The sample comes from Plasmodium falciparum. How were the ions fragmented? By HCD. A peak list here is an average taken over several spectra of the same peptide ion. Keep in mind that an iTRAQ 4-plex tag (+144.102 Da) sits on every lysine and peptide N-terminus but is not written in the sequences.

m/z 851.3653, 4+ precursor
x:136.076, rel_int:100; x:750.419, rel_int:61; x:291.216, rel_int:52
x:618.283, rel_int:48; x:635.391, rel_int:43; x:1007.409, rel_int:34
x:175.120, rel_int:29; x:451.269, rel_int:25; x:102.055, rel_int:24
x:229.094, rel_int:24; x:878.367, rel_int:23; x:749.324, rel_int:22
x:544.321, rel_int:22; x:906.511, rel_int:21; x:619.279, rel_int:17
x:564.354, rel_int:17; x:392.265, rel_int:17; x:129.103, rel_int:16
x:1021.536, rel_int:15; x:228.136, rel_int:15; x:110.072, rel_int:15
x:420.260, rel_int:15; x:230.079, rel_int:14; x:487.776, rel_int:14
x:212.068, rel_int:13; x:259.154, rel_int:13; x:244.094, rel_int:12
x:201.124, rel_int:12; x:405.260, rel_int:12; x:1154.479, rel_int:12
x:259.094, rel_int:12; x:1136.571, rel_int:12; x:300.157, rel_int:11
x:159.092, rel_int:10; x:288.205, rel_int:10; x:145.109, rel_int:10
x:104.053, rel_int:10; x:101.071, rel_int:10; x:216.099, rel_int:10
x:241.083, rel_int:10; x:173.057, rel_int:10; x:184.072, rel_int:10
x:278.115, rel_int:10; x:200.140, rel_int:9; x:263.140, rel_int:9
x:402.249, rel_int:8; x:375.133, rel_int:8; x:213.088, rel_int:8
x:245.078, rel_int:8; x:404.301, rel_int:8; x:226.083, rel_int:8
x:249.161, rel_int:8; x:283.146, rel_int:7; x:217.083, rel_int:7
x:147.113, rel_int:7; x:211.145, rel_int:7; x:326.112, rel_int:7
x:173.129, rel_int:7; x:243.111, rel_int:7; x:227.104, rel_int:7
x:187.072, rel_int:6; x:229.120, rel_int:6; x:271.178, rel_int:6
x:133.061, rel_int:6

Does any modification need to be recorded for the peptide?
The answer is no.

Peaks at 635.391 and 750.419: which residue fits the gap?
That is a gap of 115.028, so it matches aspartate (D) (residue mass 115.027).

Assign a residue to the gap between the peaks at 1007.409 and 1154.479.
Gap 147.070: phenylalanine (F), residue mass 147.068.

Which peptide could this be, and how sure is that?
NMNNMEEFYNNNYDNNTDDGVDALYLR
Certainty: confident, 99%
Other contenders: none found

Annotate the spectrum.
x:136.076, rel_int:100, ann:imm. Y; x:750.419, rel_int:61, ann:y6; x:291.216, rel_int:52, ann:n/a
x:618.283, rel_int:48, ann:b4; x:635.391, rel_int:43, ann:y5; x:1007.409, rel_int:34, ann:b7
x:175.120, rel_int:29, ann:y1; x:451.269, rel_int:25, ann:y3; x:102.055, rel_int:24, ann:imm. E
x:229.094, rel_int:24, ann:int(NN); x:878.367, rel_int:23, ann:b6; x:749.324, rel_int:22, ann:b5
x:544.321, rel_int:22, ann:n/a; x:906.511, rel_int:21, ann:y8; x:619.279, rel_int:17, ann:b4 M+1
x:564.354, rel_int:17, ann:y4; x:392.265, rel_int:17, ann:n/a; x:129.103, rel_int:16, ann:n/a
x:1021.536, rel_int:15, ann:y9; x:228.136, rel_int:15, ann:n/a; x:110.072, rel_int:15, ann:n/a
x:420.260, rel_int:15, ann:n/a; x:230.079, rel_int:14, ann:int(DN); x:487.776, rel_int:14, ann:n/a
x:212.068, rel_int:13, ann:n/a; x:259.154, rel_int:13, ann:b1; x:244.094, rel_int:12, ann:n/a
x:201.124, rel_int:12, ann:n/a; x:405.260, rel_int:12, ann:n/a; x:1154.479, rel_int:12, ann:b8
x:259.094, rel_int:12, ann:int(EE); x:1136.571, rel_int:12, ann:y10; x:300.157, rel_int:11, ann:int(DAL)
x:159.092, rel_int:10, ann:n/a; x:288.205, rel_int:10, ann:y2; x:145.109, rel_int:10, ann:cleaved tag
x:104.053, rel_int:10, ann:imm. M; x:101.071, rel_int:10, ann:n/a; x:216.099, rel_int:10, ann:int(NT)
x:241.083, rel_int:10, ann:int(EE-H2O); x:173.057, rel_int:10, ann:int(DG); x:184.072, rel_int:10, ann:n/a
x:278.115, rel_int:10, ann:int(YN); x:200.140, rel_int:9, ann:n/a; x:263.140, rel_int:9, ann:n/a
x:402.249, rel_int:8, ann:n/a; x:375.133, rel_int:8, ann:int(NME); x:213.088, rel_int:8, ann:n/a
x:245.078, rel_int:8, ann:n/a; x:404.301, rel_int:8, ann:n/a; x:226.083, rel_int:8, ann:n/a
x:249.161, rel_int:8, ann:n/a; x:283.146, rel_int:7, ann:n/a; x:217.083, rel_int:7, ann:int(TD)
x:147.113, rel_int:7, ann:n/a; x:211.145, rel_int:7, ann:n/a; x:326.112, rel_int:7, ann:n/a
x:173.129, rel_int:7, ann:n/a; x:243.111, rel_int:7, ann:n/a; x:227.104, rel_int:7, ann:n/a
x:187.072, rel_int:6, ann:int(DA); x:229.120, rel_int:6, ann:n/a; x:271.178, rel_int:6, ann:y2-NH3
x:133.061, rel_int:6, ann:n/a

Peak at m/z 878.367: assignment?
The peak at m/z 878.367 belongs to b6, i.e. the first 6 residues (NMNNME), charge 1+.

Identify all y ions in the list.
y1, y2, y3, y4, y5, y6, y8, y9 and y10.

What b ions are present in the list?
b1, b4, b5, b6, b7 and b8.